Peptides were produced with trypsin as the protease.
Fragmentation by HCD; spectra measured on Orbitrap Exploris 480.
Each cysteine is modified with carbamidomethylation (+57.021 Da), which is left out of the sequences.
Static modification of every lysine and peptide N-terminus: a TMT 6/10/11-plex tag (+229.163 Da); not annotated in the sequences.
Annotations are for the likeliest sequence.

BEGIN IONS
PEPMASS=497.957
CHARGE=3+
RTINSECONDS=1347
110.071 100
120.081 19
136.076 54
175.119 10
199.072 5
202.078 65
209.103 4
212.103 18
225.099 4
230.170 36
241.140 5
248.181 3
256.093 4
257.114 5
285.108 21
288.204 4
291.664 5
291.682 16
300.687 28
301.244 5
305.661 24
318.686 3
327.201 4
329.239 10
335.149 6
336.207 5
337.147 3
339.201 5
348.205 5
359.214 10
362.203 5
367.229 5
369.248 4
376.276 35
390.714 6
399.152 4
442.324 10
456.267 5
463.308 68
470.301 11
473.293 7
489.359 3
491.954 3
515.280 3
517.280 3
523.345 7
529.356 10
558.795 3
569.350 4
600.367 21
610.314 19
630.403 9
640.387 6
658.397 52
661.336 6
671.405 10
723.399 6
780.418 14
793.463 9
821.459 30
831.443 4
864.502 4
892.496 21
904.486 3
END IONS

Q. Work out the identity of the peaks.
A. 376.28 (y_1 +K); 463.31 (y_2 +S); 600.37 (y_3 +H); 300.69 (y_3(2+)); 671.41 (y_4 +A); 336.21 (y_4(2+)); 329.24 (b_1 +V); 442.32 (b_2 +I); 529.36 (b_3 +S); 658.40 (b_4 +E); 821.46 (b_5 +Y); 892.50 (b_6 +A); 515.28 (b_7(2+) +H); 558.80 (b_8(2+) +S); 291.68 (y_3-18(2+)); 327.20 (y_4-18(2+)); 640.39 (b_4-18); 301.24 (a_1); 630.40 (a_4); 793.46 (a_5); 864.50 (a_6); 491.95 (prec-18(3+)); 209.10 (AH internal); 225.10 (HS internal); 110.07 (imm H); 136.08 (imm Y); 230.17 (whole tag)

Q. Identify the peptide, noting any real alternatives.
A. VISEYAHSK
Confidence: 99%
Close rivals: none found